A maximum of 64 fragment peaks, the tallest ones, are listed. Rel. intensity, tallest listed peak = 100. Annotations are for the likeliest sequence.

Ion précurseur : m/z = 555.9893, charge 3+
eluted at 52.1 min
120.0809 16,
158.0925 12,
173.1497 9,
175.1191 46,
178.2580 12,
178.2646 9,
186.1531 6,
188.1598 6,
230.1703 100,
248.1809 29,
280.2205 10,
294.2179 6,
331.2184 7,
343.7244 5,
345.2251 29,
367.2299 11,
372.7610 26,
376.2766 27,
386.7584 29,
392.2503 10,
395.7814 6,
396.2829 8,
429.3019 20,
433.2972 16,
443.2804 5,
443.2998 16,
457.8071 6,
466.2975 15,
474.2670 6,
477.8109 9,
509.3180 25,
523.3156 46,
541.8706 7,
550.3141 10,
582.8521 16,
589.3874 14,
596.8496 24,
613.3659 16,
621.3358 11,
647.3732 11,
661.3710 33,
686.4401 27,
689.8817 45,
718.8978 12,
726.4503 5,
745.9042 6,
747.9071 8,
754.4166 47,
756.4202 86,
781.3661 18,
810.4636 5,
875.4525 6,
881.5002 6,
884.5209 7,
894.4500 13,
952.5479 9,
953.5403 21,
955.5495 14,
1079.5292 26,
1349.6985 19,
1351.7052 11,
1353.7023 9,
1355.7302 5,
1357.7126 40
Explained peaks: 230.1703 -> tag ion | 175.1191 -> y1 | 523.3156 -> b5 2+ | 689.8817 -> b8 2+ | 661.3710 -> b7 2+ | 345.2251 -> y3 | 386.7584 -> b3 2+ | 1079.5292 -> y9 | 596.8496 -> b6 2+ | 781.3661 -> y6 | 443.2998 -> b4 2+ | 120.0809 -> Imm-F | 894.4500 -> y7 | 158.0925 -> y1-NH3 | 621.3358 -> y5 | 550.3141 -> p-NH3 3+ | 474.2670 -> y4 | 294.2179 -> b1 2+
Putative peptide: (tmt)-K(tmt)GQLC(cam)FEGLR (firm, 99%)
Mods: a TMT 6/10/11-plex tag on the N-terminus, a TMT 6/10/11-plex tag on K1 and carbamidomethylation on C5
Chemical formula: C68[13C]8H126N18[15N]2O19S
Monoisotopic mass: 1664.9438 Da
Mass error: +1.4 ppm
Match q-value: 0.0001
Order not fixed by the main ion series: G2-Q3
Probably mixed in: (tmt)-HVFLTGPPGVGK(tmt) (3+, m/z 556.34): 376.2766 -> y1 | 433.2972 -> y2 | 466.2975 -> b2 | 589.3874 -> y4 | 613.3659 -> b3 | 686.4401 -> y5 | 726.4503 -> b4 | 884.5209 -> b6

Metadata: The biological material was derived from Cricetulus griseus. The sample: tmt channels: CHO-K1-IgG cells, CHL-YN-IgG cells, lung tissue (triplicates); fraction: 24. Digestion protease: trypsin. Instrument: Orbitrap Fusion Lumos (fragmentation by HCD).